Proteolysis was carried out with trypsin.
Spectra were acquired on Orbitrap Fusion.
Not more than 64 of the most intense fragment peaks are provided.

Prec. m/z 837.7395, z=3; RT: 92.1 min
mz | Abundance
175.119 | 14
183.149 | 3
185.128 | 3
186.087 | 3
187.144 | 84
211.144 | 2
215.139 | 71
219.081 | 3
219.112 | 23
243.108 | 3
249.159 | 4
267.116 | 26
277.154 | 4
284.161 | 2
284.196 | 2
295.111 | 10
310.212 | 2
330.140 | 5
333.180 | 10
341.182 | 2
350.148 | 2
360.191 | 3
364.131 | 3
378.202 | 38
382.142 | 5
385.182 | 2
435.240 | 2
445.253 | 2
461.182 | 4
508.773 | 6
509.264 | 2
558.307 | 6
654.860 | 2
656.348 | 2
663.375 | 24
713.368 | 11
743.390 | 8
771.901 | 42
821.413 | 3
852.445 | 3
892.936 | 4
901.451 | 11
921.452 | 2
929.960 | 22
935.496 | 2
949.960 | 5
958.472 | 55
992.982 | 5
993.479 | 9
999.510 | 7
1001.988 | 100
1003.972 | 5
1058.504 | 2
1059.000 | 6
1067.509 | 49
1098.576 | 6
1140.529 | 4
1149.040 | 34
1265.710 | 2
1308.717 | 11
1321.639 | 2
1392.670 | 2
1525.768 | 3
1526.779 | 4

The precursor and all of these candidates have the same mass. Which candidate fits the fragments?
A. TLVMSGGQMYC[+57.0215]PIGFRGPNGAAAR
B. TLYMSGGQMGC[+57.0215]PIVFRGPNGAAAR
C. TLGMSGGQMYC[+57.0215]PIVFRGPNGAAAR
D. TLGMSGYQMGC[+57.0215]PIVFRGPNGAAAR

The answer is TLYMSGGQMGC[+57.0215]PIVFRGPNGAAAR, option B.

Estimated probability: 99%
Identified fragments:
175.12	y(1)
183.15	internal PI-CO
186.09	internal GQ
187.14	a(2)
211.14	internal PI
215.14	b(2)
219.08	internal MS
243.11	internal GGQ
249.16	internal LY-CO
267.12	internal YM-CO
277.15	internal LY
295.11	internal YM
310.21	internal PIV
330.14	internal SGGQ
360.19	b(3)-H2O
364.13	internal YMS-H2O
378.20	b(3)
382.14	internal YMS
435.24	y(9)^2
445.25	y(5)
508.77	y(10)^2
558.31	y(11)^2
654.86	y(13)-NH3^2
656.35	y(7)
663.38	y(13)^2
713.37	y(8)
743.39	y(14)^2
771.90	y(15)^2
852.45	y(9)-NH3
892.94	y(17)-NH3^2
901.45	y(17)^2
921.45	y(18)-NH3^2
929.96	y(18)^2
949.96	y(19)-NH3^2
958.47	y(19)^2
992.98	y(20)-H2O^2
993.48	y(20)-NH3^2
999.51	y(10)-NH3
1001.99	y(20)^2
1058.50	y(21)-H2O^2
1059.00	y(21)-NH3^2
1067.51	y(21)^2
1098.58	y(11)-NH3
1140.53	y(22)-NH3^2
1149.04	y(22)^2
1308.72	y(13)-NH3
1525.77	y(15)-NH3
1526.78	y(15)-NH3 M+1